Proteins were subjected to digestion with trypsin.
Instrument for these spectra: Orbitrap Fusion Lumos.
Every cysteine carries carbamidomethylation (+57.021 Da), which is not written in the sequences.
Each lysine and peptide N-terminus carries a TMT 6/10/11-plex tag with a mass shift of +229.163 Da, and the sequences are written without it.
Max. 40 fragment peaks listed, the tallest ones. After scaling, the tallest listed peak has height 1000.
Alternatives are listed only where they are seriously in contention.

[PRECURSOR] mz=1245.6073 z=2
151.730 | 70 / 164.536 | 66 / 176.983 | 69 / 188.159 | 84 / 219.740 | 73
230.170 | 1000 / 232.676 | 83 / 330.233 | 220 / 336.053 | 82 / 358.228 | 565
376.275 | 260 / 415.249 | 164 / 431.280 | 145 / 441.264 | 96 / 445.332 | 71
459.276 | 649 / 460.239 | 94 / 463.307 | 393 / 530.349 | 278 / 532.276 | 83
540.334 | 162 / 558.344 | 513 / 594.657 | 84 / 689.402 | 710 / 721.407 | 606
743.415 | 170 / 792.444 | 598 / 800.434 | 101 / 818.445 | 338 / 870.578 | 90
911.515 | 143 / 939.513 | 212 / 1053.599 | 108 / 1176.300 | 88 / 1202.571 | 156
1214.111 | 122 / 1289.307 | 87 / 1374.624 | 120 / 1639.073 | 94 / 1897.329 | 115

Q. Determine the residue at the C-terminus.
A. Lysine, i.e. K.

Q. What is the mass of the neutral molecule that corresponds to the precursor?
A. (m/z − 1.00728) × 2 = 2489.200 Da.

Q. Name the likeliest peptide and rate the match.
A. QTVYAFLGDGEM(ox)DEPESK (very strong)

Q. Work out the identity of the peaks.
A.
230.17: cleaved tag
689.40: y4
459.28: b2
721.41: b4
792.44: b5
358.23: b1
558.34: b3
463.31: y2
818.45: y5
530.35: a3
376.28: y1
330.23: a1
939.51: b6
540.33: b3-H2O
1202.57: y9-CH4SO
431.28: a2
911.52: a6
1374.62: y11-CH4SO
800.43: y5-H2O
441.26: b2-H2O

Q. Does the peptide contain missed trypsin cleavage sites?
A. No, none.

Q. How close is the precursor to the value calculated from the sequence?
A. The error is -1.5 ppm, given a calculated m/z of 1245.6092.

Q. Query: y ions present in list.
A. y1, y2, y4 and y5.

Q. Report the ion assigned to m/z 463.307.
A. The ion at m/z 463.307 is y2, corresponding to the last 2 residues (SK), charge 1+.